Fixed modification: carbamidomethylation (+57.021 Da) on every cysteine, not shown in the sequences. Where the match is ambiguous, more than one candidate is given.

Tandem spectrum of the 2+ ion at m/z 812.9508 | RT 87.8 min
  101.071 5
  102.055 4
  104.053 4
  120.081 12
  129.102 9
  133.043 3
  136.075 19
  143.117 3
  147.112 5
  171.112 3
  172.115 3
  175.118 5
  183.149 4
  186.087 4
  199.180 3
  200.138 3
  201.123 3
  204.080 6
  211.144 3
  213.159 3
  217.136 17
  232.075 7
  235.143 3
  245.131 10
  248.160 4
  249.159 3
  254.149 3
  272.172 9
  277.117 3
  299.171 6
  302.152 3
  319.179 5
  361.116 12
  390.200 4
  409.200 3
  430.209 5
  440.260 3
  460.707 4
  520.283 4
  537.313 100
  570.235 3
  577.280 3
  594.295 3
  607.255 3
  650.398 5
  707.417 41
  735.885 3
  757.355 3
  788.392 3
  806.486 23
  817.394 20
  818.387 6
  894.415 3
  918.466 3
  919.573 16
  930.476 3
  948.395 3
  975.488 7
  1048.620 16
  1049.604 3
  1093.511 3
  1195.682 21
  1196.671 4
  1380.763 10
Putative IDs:
  MLGQFELVGIPPAPR | very strong
Mods: none
Matched intensity: 69%
Bond coverage: 12 of 14
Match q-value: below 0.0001
From protein: Uncharacterized protein (AXG93_1962s1700, A0A176WF98)
Observed mass: 1623.887 Da
Order not fixed by the main ion series: M1-L2, P12-A13
Ions assigned: [(101.071, "Q immonium"), (102.055, "E immonium"), (104.053, "M immonium"), (120.081, "F immonium"), (143.117, "int. LG-CO"), (171.112, "int. LG"), (175.118, "y1"), (183.149, "int. IP-CO"), (186.087, "int. GQ"), (211.144, "int. IP"), (213.159, "int. LV"), (217.136, "a2"), (245.131, "b2"), (272.172, "y2"), (277.117, "int. FE"), (299.171, "int. LGQ"), (302.152, "b3"), (390.200, "int. FEL"), (430.209, "b4"), (440.260, "y4"), (520.283, "y5-NH3"), (537.313, "y5"), (577.280, "b5"), (650.398, "y6"), (707.417, "y7"), (806.486, "y8"), (918.466, "b8"), (919.573, "y9"), (975.488, "b9"), (1048.620, "y10"), (1195.682, "y11"), (1380.763, "y13")]

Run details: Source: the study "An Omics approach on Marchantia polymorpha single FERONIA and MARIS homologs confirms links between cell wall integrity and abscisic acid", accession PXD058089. The sample was sourced from Marchantia polymorpha. The sample: run type: fraction series; material: thallus with rhizoids; pooled conditions: Tak-1, Tak-2, Mpfer-1, Mpmri-1; extract: strong cation exchange fractionation; fraction: SCX fraction 8. The sample was digested using trypsin. Spectra were acquired by HCD fragmentation; the instrument was Q Exactive Plus.